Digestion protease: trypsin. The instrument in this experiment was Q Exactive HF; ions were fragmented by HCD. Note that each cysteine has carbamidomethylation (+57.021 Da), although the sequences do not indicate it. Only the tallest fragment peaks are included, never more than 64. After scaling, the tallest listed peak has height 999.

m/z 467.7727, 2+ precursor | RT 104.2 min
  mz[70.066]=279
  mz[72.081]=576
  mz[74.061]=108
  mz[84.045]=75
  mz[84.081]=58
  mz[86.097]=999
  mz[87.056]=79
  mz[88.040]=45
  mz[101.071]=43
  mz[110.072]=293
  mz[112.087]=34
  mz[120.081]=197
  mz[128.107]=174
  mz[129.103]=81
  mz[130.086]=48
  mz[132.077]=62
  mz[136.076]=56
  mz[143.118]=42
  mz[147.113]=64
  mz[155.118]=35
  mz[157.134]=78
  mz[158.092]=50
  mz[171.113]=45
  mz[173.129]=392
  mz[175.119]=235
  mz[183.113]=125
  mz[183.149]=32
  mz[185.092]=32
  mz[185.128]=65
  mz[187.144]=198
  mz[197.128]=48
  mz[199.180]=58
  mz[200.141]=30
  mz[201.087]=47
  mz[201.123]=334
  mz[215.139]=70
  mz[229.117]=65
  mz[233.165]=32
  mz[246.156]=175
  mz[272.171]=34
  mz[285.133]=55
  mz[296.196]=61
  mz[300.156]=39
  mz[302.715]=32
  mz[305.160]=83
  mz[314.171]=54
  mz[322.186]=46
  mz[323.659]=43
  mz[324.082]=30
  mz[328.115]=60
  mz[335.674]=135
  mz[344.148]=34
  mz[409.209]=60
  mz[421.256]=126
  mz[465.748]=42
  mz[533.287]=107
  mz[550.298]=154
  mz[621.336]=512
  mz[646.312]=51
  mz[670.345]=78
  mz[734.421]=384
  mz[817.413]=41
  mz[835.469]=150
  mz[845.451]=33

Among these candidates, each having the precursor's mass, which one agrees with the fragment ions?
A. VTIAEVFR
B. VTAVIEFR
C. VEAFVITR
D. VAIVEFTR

The answer is VTIAEVFR, option A. Count the b and y ions that match: 8 for A, 5 for B, 4 for C and 3 for D.

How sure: 0.99
Explained peaks: imm(V) (72.081), imm(T) (74.061), imm(E-18) (84.045), imm(L/I) (86.097), imm(R-17) (112.087), imm(F) (120.081), int IA-28 (157.134), y1-17 (158.092), a2 (173.129), y1 (175.119), b2-18 (183.113), int IA (185.128), int TI-28 (187.144), int TI-18 (197.128), int AE (201.087), b2 (201.123), int TI (215.139), int EV (229.117), b3-18 (296.196), int AEV (300.156), y2-17 (305.160), int IAE (314.171), y2 (322.186), y3 (421.256), y4 (550.298), y5 (621.336), y6 (734.421), y7 (835.469)